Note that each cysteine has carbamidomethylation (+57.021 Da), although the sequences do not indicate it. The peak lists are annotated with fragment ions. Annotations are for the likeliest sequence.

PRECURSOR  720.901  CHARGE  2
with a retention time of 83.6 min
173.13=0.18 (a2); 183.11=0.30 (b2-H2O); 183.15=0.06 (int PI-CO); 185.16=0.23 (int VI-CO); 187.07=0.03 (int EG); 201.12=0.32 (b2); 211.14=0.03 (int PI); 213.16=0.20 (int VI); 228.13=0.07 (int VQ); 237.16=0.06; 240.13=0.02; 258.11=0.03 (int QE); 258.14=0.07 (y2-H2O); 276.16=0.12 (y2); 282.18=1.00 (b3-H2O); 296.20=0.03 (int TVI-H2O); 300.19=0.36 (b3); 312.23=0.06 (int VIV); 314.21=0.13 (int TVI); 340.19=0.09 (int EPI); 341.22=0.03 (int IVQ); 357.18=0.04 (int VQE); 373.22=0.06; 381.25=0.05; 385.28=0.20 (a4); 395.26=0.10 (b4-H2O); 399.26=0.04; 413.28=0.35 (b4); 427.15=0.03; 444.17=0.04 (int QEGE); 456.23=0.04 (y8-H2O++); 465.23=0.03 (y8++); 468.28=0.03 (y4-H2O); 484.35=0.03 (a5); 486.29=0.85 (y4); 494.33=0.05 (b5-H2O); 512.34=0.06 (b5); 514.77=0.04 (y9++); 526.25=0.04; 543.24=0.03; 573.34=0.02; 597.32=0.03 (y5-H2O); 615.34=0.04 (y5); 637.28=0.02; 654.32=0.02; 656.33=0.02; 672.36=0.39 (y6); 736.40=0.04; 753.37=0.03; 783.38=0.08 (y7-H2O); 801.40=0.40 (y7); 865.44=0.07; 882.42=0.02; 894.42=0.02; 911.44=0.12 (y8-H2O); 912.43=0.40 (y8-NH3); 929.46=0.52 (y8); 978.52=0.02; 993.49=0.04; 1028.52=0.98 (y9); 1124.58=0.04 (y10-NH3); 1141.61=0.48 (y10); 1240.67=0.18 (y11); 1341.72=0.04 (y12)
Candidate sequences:
#1 VTVIVQEGEPIEK - 0.99
Modified residues: none
Elemental formula: C64H109N15O22
Calculated monoisotopic mass: 1439.7872 Da
Explained intensity: 93%
Protein: Small ribosomal subunit protein bS21 (rpsU, O67028)
Position in protein: 2-14
Observed mass: 1439.787 Da
Stretches of unproven order: P10-I11, E12-K13

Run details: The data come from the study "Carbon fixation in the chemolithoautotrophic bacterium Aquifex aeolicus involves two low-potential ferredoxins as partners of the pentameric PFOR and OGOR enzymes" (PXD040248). Species of origin: Aquifex aeolicus. Conditions of this sample: strain: VF5; material: cells; medium: SME mineral medium with thiosulfate under H2/CO2; time: late exponential phase; extract: total protein extract (5% SDS), S-Trap digestion. The peptides come from proteins digested with trypsin. Recorded with HCD fragmentation (instrument: Q Exactive).